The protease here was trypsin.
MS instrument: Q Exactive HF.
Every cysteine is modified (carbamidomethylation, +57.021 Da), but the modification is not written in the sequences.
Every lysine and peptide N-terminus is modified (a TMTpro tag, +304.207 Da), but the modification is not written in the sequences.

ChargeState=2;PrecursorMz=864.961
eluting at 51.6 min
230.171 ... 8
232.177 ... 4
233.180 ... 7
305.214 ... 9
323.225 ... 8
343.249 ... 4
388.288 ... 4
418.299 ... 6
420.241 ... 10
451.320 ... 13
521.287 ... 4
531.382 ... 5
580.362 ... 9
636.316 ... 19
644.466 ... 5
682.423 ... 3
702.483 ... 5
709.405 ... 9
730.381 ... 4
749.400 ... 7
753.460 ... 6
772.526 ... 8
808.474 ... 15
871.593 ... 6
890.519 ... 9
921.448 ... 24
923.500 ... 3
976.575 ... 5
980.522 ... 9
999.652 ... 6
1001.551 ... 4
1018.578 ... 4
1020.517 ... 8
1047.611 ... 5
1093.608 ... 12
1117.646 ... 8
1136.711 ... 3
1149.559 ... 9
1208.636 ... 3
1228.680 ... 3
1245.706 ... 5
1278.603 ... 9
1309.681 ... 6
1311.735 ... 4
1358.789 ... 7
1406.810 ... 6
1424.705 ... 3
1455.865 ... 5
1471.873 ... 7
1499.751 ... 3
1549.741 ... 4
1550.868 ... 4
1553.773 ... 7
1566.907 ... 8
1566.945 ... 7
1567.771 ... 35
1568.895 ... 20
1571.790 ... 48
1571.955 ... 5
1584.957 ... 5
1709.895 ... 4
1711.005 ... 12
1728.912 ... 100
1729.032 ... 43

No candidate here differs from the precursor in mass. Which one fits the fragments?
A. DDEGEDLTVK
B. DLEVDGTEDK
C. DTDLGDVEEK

Choose C, DTDLGDVEEK.

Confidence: confident
Fragment assignments: 305.214: cleaved tag, 420.241: b1, 451.320: y1, 521.287: b2, 580.362: y2, 636.316: b3, 709.405: y3, 749.400: b4, 808.474: y4, 921.448: b6, 923.500: y5, 980.522: y6, 1020.517: b7, 1093.608: y7, 1149.559: b8, 1208.636: y8, 1278.603: b9, 1309.681: y9, 1728.912: parent